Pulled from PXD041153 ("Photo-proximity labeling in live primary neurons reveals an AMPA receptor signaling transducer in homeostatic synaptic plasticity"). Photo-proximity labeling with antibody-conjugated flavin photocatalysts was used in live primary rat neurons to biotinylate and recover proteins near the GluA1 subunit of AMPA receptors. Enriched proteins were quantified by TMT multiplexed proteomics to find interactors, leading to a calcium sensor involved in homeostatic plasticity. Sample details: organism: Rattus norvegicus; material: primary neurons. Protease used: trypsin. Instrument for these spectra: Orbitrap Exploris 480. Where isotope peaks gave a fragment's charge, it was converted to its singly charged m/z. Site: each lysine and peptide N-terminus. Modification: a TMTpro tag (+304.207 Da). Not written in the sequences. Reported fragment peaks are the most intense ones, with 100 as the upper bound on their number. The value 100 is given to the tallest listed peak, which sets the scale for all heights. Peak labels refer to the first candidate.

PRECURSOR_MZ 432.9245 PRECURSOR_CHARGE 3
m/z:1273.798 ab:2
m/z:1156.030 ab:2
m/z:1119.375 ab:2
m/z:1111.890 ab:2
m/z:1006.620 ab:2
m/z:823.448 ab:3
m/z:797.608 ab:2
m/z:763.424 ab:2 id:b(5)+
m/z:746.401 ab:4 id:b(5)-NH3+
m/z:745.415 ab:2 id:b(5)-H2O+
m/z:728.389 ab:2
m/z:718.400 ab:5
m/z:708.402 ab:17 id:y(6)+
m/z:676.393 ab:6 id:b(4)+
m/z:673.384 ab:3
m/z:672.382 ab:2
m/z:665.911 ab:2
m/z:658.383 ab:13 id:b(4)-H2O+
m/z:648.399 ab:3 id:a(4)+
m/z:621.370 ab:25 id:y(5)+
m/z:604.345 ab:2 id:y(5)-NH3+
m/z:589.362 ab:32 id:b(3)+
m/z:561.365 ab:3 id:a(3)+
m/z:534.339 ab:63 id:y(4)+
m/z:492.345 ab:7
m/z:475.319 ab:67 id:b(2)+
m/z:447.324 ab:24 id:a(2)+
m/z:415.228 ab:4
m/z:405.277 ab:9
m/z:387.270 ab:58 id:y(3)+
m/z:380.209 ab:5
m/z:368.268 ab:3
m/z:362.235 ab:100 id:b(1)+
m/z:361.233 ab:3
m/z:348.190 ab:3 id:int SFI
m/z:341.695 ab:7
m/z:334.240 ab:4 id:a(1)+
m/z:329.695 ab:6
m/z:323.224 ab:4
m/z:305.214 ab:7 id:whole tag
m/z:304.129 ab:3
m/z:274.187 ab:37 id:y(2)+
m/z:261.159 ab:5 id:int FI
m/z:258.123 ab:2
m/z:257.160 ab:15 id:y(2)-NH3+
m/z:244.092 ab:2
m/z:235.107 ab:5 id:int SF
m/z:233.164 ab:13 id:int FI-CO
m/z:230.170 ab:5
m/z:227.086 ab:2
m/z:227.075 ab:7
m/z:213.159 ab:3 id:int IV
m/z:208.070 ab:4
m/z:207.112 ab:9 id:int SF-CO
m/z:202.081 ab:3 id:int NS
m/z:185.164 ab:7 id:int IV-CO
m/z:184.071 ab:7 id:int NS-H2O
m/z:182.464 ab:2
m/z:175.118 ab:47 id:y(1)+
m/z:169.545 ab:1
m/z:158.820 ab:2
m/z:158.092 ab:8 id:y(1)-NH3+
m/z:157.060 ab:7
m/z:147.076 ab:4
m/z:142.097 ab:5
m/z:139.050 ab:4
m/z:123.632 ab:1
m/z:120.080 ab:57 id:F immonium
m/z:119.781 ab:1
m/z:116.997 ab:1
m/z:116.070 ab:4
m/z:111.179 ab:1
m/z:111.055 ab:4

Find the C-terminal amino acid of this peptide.
That is arginine (R).

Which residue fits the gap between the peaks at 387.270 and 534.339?
Delta = 147.069; match: phenylalanine (F) (residue mass 147.068).

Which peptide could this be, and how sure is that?
1. GLNSSFIVR - 99%

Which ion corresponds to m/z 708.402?
The peak at m/z 708.402 belongs to y(6)+, i.e. the last 6 residues (SSFIVR), charge 1+.